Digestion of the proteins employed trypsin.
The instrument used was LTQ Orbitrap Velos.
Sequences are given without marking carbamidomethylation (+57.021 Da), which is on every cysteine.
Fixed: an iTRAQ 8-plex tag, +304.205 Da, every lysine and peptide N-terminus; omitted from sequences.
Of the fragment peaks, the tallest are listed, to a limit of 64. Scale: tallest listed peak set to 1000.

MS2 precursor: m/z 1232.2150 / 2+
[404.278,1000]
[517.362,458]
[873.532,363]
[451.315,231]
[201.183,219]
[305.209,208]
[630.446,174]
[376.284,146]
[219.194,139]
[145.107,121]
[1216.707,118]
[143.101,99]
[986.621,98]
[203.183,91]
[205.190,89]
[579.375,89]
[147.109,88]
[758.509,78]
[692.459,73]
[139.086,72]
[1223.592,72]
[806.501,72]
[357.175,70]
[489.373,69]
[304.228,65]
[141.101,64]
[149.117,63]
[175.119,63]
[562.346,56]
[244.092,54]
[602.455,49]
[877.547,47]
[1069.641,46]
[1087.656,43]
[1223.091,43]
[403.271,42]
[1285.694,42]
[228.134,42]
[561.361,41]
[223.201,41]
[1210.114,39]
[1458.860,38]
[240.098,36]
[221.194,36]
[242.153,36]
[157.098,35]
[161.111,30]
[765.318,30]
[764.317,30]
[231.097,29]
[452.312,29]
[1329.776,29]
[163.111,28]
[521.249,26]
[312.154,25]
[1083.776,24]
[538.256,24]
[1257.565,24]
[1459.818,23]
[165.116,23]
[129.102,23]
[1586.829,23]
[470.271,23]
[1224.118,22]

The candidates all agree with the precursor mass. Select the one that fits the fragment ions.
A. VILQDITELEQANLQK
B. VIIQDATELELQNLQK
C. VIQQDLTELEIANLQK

A, i.e. VILQDITELEQANLQK. Matched b and y ions per candidate: 15 for A, 9 for B and 7 for C.

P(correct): 99%
Fragment ions:
m/z 228.134: internal NL
m/z 231.097: internal TE
m/z 244.092: internal QD
m/z 305.209: cleaved tag
m/z 357.175: internal LQD
m/z 376.284: a1
m/z 404.278: b1
m/z 451.315: y1
m/z 489.373: a2
m/z 517.362: b2
m/z 561.361: y2-H2O
m/z 562.346: y2-NH3
m/z 579.375: y2
m/z 602.455: a3
m/z 630.446: b3
m/z 692.459: y3
m/z 758.509: b4
m/z 806.501: y4
m/z 873.532: b5
m/z 877.547: y5
m/z 986.621: b6
m/z 1069.641: b7-H2O
m/z 1087.656: b7
m/z 1216.707: b8
m/z 1329.776: b9
m/z 1458.860: b10
m/z 1459.818: y10-H2O